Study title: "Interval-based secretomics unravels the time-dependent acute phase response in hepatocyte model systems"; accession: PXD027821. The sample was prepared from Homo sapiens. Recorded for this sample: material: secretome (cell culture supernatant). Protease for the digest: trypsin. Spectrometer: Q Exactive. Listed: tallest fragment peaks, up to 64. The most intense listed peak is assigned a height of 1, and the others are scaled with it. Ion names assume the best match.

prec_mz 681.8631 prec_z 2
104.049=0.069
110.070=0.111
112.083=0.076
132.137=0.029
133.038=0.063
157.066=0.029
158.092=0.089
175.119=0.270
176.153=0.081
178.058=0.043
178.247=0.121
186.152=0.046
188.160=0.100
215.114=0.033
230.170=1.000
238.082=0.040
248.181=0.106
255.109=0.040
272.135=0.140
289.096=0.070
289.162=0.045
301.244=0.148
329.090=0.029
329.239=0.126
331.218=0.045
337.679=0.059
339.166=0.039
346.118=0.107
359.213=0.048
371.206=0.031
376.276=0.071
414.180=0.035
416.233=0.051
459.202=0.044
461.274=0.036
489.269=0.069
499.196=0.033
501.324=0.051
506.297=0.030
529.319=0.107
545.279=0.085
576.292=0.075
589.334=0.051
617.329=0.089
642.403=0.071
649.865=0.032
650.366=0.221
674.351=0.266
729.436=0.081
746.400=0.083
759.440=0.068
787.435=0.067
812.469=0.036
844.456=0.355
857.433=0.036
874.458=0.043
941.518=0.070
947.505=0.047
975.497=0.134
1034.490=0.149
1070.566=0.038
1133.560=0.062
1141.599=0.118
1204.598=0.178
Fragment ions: 175.119: y1 +R, 289.162: y2 +N, 576.292: y5 +GMV, 746.400: y7 +GI, 874.458: y8 +Q, 1034.490: y9 +C(cam), 329.239: b1 +(tmt)-V, 489.269: b2 +C(cam), 617.329: b3 +Q, 674.351: b4 +G, 787.435: b5 +I, 844.456: b6 +G, 975.497: b7 +M, 158.092: y1-NH3, 272.135: y2-NH3, 371.206: y3-NH3, 857.433: y8-NH3, 301.244: a1, 461.274: a2, 589.334: a3, 759.440: a5, 947.505: a7, 346.118: internal C(cam)QG, 459.202: internal C(cam)QGI, 230.170: tag ion
Match: (tmt)-VC(cam)QGIGMVNR, confident
PTMs: a TMT 6/10/11-plex tag on the N-terminus and carbamidomethylation on C2; Calculated mass: 1361.7111 Da; Error: +0.4 ppm; Backbone bonds with an ion: 9 of 9; Protein match: Peptidyl-prolyl cis-trans isomerase-like 1 (PPIL1, Q9Y3C6); Taxon: Homo sapiens; Precursor neutral mass: 1361.712 Da